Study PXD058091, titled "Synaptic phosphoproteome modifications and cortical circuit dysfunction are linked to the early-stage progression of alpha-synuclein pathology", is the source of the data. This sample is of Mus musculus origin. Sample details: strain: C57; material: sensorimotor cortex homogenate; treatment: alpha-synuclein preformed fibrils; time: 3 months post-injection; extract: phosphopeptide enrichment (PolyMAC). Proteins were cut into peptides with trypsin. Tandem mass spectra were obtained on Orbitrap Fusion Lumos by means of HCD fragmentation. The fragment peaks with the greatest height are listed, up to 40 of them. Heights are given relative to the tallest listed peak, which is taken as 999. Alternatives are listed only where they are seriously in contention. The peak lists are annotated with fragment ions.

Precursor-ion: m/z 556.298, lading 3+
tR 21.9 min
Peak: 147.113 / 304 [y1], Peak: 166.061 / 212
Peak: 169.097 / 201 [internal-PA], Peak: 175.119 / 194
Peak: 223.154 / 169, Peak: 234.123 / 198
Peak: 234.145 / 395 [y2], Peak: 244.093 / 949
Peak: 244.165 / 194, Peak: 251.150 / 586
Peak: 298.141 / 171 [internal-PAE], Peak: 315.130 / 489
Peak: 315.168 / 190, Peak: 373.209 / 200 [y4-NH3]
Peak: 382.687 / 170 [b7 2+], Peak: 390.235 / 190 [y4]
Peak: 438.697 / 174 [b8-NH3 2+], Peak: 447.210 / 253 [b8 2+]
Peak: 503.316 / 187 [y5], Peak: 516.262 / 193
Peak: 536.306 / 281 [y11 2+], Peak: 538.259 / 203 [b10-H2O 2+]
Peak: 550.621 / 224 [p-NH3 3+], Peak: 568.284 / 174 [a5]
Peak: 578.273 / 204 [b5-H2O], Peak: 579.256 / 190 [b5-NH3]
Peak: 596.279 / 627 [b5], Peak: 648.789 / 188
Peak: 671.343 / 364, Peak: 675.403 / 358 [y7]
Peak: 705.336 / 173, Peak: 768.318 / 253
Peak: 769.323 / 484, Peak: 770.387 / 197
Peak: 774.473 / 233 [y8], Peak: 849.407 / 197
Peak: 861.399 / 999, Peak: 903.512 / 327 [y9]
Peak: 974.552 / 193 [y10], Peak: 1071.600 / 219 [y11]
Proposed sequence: KDNTHPAEVTALGVSK, 99%
Modified residues: none; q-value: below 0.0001